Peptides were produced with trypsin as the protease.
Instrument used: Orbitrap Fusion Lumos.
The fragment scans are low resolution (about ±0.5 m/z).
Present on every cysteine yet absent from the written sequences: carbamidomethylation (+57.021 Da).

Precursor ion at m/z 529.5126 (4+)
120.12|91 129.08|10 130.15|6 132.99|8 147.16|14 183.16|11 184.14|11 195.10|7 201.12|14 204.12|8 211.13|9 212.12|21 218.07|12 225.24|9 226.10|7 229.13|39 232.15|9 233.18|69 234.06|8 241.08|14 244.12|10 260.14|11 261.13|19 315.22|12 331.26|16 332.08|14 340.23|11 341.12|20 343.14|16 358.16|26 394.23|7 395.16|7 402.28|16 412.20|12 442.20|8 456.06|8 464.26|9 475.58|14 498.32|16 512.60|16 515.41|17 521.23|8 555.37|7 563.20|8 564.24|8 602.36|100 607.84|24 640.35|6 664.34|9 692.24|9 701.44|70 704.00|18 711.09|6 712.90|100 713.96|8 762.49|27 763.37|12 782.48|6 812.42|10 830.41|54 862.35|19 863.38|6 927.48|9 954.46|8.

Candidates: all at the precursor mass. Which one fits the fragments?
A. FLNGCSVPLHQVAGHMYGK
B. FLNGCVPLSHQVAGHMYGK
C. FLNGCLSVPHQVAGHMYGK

B
Count of matched b and y ions: 14 for A, 18 for B and 15 for C.

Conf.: 0.99
Fragment assignments:
ion	m/z
immonium F	120.12
a2	233.18
y14^2	762.49
b3-NH3	358.16
y11^2	607.84
y8	862.35
b2	261.13
y4	498.32
y1	147.16
y3^2	184.14
y1-H2O	129.08
y6	692.24
y12^2	664.34
y10^2 or a5	564.24
b10^2	563.20
y2	204.12
y8 iso1	863.38